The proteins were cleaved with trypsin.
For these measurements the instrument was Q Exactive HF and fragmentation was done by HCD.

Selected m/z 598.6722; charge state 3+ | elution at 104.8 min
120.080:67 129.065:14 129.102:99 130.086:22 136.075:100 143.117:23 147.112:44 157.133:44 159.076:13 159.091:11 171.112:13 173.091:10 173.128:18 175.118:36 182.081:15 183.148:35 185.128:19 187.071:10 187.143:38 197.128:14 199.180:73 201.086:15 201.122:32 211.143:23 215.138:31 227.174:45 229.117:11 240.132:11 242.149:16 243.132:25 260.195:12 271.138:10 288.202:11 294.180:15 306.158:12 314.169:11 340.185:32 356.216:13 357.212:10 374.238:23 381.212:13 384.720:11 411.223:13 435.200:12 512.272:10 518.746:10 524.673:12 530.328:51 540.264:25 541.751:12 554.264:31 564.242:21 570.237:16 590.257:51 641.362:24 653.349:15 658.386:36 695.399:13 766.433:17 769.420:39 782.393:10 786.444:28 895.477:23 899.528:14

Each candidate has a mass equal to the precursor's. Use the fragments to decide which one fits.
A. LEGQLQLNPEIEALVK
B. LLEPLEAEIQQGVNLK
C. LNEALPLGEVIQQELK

Chosen: B (LLEPLEAEIQQGVNLK). Counting the matched b and y ions gives 2 for A, 12 for B and 2 for C.

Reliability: confident
Peaks accounted for: y1-18 (129.102); y1-17 (130.086); y1 (147.112); a2 (199.180); b2 (227.174); y2 (260.195); int. GVN (271.138); int. LEA (314.169); int. LEP (340.185); b3 (356.216); y3-17 (357.212); y3 (374.238); int. PLEA (411.223); y5 (530.328); int. PLEAE (540.264); y6-17 (641.362); int. PLEAEI (653.349); y6 (658.386); b6 (695.399); b7 (766.433); y7-17 (769.420); y7 (786.444); b8 (895.477); y8 (899.528)